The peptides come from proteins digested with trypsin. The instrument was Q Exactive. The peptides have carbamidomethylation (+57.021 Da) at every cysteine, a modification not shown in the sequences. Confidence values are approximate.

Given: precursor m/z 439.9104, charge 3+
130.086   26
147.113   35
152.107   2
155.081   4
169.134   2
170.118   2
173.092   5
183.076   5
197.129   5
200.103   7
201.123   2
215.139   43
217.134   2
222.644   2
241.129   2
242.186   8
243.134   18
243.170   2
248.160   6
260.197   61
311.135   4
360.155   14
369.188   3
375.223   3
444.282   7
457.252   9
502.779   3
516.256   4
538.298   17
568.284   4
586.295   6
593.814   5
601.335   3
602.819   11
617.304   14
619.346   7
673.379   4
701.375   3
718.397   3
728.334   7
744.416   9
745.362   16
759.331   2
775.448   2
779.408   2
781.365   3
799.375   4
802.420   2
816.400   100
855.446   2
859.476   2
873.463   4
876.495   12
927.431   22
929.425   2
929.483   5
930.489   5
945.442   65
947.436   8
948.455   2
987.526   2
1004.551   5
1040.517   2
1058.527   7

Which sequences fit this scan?
LEAQTRPFDLK
Match probability: 0.99

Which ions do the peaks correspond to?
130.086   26 y1-NH3
147.113   35 y1
152.107   2 ?
155.081   4 ?
169.134   2 ?
170.118   2 ?
173.092   5 ?
183.076   5 ?
197.129   5 ?
200.103   7 int(AQ)
201.123   2 ?
215.139   43 a2
217.134   2 ?
222.644   2 ?
241.129   2 ?
242.186   8 y2-H2O
243.134   18 b2
243.170   2 y2-NH3
248.160   6 ?
260.197   61 y2
311.135   4 ?
360.155   14 int(PFD)
369.188   3 ?
375.223   3 y3
444.282   7 ?
457.252   9 int(AQTR)
502.779   3 y8++
516.256   4 int(RPFD)
538.298   17 y9++
568.284   4 ?
586.295   6 ?
593.814   5 y10-H2O++
601.335   3 y5-H2O
602.819   11 y10++
617.304   14 ?
619.346   7 y5
673.379   4 ?
701.375   3 ?
718.397   3 ?
728.334   7 ?
744.416   9 ?
745.362   16 ?
759.331   2 ?
775.448   2 y6
779.408   2 b7-NH3
781.365   3 ?
799.375   4 ?
802.420   2 ?
816.400   100 ?
855.446   2 ?
859.476   2 ?
873.463   4 ?
876.495   12 y7
927.431   22 ?
929.425   2 ?
929.483   5 ?
930.489   5 ?
945.442   65 ?
947.436   8 ?
948.455   2 ?
987.526   2 y8-NH3
1004.551   5 y8
1040.517   2 b9-H2O
1058.527   7 b9

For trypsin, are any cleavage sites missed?
It has none.

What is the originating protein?
Myosin-7 (Myh7, Q91Z83), residues 24 to 34.

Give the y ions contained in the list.
y1, y2, y3, y5, y6, y7, y8, y9 and y10.